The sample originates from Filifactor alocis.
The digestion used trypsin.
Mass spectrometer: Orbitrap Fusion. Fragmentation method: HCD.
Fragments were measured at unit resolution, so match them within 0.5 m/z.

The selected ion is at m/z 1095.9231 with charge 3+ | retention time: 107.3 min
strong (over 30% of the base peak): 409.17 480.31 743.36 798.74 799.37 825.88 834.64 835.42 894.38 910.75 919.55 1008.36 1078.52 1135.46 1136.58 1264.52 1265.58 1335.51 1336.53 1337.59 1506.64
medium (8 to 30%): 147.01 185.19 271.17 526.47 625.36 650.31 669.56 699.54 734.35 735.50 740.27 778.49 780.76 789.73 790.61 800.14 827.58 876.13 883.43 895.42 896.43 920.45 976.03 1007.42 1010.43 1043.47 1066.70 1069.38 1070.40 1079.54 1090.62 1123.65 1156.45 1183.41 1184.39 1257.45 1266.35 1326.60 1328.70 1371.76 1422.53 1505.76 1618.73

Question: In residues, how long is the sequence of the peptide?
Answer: 33 residues in total.

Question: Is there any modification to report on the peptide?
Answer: No modification to report.

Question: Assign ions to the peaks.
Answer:
147.01 y(1)
409.17 y(3)
480.31 y(4)
650.31 y(6)
894.38 y(8)
1007.42 y(9)
1078.52 y(10)
1135.46 y(11)
1264.52 y(12)
1335.51 y(13)
1505.76 y(15)
1618.73 y(16)
1257.45 y(26)(2+)
1043.47 b(10)
1156.45 b(11)
1326.60 b(13)
699.54 b(14)(2+)
799.37 b(16)(2+)
834.64 b(17)(2+)
919.55 b(19)(2+)
976.03 b(20)(2+)
895.42 y(8) isotope
1079.54 y(10) isotope
1136.58 y(11) isotope
1265.58 y(12) isotope
1336.53 y(13) isotope

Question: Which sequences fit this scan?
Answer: IAMQTLDGGRIGIAAQALGIAEGALDEAVAYVK [99%]

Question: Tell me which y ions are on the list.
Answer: y1, y3, y4, y6, y8, y9, y10, y11, y12, y13, y15, y16 and y26.

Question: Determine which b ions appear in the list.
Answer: b10, b11, b13, b14, b16, b17, b19 and b20.

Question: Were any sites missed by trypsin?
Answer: 1 (after R10).

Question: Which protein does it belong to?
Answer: Acyl-CoA dehydrogenase, C-terminal domain protein (HMPREF0389_00744, D6GPX1), residues 234 to 266.